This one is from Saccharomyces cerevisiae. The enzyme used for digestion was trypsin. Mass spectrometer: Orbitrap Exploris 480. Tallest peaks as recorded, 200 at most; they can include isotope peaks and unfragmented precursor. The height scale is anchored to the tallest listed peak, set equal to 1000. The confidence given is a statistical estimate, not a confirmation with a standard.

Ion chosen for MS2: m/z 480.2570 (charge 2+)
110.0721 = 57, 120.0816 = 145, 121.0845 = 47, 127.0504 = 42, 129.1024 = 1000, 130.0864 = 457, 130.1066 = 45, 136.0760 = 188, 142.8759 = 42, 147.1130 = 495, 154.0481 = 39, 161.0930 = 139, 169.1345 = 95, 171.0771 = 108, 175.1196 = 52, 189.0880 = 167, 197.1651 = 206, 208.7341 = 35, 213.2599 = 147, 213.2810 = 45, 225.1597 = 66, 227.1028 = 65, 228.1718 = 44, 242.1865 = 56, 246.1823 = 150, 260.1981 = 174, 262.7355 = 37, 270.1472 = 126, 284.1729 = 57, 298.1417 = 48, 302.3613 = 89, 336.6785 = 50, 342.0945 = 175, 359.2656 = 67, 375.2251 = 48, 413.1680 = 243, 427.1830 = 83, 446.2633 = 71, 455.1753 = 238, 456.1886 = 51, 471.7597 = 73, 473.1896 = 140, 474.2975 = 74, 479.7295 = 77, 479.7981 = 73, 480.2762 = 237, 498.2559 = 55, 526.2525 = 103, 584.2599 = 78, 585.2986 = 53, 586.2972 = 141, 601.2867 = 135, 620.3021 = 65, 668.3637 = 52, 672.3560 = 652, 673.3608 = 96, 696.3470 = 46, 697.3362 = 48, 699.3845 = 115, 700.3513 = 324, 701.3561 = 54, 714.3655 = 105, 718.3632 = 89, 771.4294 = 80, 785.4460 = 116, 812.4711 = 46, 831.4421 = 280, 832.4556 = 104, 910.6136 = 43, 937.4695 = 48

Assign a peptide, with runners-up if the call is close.
1. TSVPEADLK | 0.99

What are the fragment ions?
129.1024 (y1-H2O), 672.3560 (y6), 147.1130 (y1), 130.0864 (y1-NH3), 413.1680 (int PEAD), 260.1981 (y2), 189.0880 (b2), 161.0930 (a2), 270.1472 (b3-H2O), 171.0771 (b2-H2O), 526.2525 (int PEADL), 673.3608 (y6 M+1), 771.4294 (y7), 446.2633 (y4), 242.1865 (y2-H2O), 375.2251 (y3), 298.1417 (int PEA), 130.1066 (y1-H2O M+1)

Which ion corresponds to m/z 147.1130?
Ion y1 is the peak at m/z 147.1130: the last residue (K), charge 1+.

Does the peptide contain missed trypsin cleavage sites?
No, none.